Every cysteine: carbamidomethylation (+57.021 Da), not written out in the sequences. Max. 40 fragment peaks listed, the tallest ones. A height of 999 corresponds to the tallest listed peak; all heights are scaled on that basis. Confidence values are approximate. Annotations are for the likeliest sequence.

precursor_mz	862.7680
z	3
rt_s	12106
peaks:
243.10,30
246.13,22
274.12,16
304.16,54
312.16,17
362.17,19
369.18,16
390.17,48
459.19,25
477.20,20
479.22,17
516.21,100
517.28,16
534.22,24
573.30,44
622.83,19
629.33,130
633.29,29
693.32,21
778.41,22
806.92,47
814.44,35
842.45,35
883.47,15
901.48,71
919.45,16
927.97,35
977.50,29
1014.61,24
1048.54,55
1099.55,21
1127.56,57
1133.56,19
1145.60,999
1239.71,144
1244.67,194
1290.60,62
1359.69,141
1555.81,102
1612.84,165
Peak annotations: no ion series assigned
Match: none found
Neutral mass: 2585.282 Da

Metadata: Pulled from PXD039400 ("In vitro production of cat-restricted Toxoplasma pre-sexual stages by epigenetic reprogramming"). The study covers Homo sapiens and Toxoplasma gondii RH. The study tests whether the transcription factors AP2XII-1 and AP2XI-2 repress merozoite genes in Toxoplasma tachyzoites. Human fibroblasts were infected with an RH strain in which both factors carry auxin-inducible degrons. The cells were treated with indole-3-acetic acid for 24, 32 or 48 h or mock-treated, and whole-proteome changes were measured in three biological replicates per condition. Recorded for this sample: strain: RH AP2XII-1 mAID / AP2XI-2 mAID; material: infected human foreskin fibroblast cells; genotype: AP2XII-1 and AP2XI-2 conditional double knockdown (auxin-inducible degron); treatment: indole-3-acetic acid (AP2 depletion); time: 48 h; medium: DMEM with 10% fetal bovine serum. The proteins were cleaved with trypsin. Spectra from Q Exactive HF.